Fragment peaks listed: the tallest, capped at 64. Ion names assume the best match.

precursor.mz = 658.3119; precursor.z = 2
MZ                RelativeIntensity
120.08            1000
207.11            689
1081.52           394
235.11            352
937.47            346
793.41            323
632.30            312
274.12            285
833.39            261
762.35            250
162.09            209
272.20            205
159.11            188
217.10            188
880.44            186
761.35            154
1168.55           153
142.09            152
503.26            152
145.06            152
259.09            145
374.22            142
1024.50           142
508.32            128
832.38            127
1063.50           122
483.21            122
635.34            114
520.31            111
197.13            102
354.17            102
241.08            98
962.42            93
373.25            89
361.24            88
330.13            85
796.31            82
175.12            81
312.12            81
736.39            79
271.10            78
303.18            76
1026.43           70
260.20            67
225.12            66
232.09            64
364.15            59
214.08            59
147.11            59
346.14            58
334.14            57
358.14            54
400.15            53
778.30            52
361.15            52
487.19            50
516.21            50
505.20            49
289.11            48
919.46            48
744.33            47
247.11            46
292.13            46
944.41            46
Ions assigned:
y_1 +K 147.11
y_2 +L 260.20
y_3 +T 361.24
y_4 +F 508.32
y_8 880.44
y_9 +G 937.47
y_10 +S 1024.50
y_11 +G 1081.52
y_12 +S 1168.55
b_2 +FS 235.11
b_3 +G 292.13
y_9-18 919.46
y_11-18 1063.50
b_2-18 217.10
b_3-18 274.12
a_2 207.11
int SG 145.06
int SGS-18 214.08
int SGS 232.09
int SGSG 289.11
int DFT-18 346.14
int DFT 364.15
immonium F 120.08
Possible sequences:
#1 FSGSGAGT[Formyl]DFTLK | 0.85
PTMs: formylation on T8
Monoisotopic mass: 1314.6092 Da
Mass error: +0.0 ppm
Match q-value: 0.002
Neutral mass: 1314.609 Da
Order not shown by the fragments: A6-D9

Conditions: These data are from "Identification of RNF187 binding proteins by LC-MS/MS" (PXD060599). Sample source (organism): Homo sapiens. The study asks which proteins bind the E3 ubiquitin ligase RNF187 in human spermatogonial stem cells. A human spermatogonial stem cell line was transfected with either a GFP control plasmid or a Flag-RNF187 plasmid. Anti-Flag immunoprecipitates were analysed by in-gel digestion and label-free LC-MS/MS. Anti-Flag immunoprecipitation from transfected SSC lysates; SDS-PAGE, in-gel DTT/IAA reduction-alkylation, trypsin digestion, StageTip desalting; nano-LC (Easy-nLC 1200, C18 75 µm x 160 mm) on Orbitrap Fusion Lumos, DDA, HCD, label-free. Sample conditions: strain: human spermatogonial stem cell line; material: cell lysate immunoprecipitate; treatment: Flag-RNF187 bait (anti-Flag IP); genotype: overexpression of Flag-RNF187; medium: DMEM/F-12 with 10% FBS; extract: anti-Flag immunoprecipitation, in-gel tryptic digest. The proteins underwent trypsin digestion. The mass spectrometer used for acquisition was Orbitrap Fusion Lumos. Processing: isotope clusters collapsed and converted to charge 1; other peaks left as measured.